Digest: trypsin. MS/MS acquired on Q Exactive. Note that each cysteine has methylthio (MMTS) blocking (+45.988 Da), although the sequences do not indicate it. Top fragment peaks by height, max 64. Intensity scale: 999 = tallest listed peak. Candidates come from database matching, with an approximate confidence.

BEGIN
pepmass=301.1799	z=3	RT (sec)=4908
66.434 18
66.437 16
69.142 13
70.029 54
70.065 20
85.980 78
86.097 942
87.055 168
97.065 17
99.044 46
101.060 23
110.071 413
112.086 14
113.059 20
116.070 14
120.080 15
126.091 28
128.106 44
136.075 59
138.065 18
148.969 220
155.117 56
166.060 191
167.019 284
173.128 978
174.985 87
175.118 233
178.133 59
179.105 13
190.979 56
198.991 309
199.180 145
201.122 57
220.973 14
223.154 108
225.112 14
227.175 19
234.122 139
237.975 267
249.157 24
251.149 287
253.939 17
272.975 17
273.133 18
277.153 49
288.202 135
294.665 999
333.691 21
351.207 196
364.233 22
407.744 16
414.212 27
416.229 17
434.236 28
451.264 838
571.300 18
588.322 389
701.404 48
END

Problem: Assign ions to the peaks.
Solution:
175.118  y1+ +R
288.202  y2+ +L
588.322  y4+ +HY
294.665  y4++
701.404  y5+ +L
351.207  y5++
407.744  y6++ +L
201.122  b2+ +SL
451.264  b4+ +LH
434.236  y3-NH3+
571.300  y4-NH3+
173.128  a2+
199.180  int LL-CO
223.154  int LH-CO
227.175  int LL
249.157  int YL-CO
251.149  int LH
277.153  int YL
364.233  int LLH
414.212  int LHY
86.097  L/I immonium
110.071  H immonium
112.086  R-NH3 immonium
136.075  Y immonium

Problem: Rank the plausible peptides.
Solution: SLLHYLR
Match confidence: firm
Alternative assignments: none

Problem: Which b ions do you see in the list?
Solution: b2 and b4.

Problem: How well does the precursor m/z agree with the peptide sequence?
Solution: With a calculated m/z of 301.1800, the error comes to -0.3 ppm.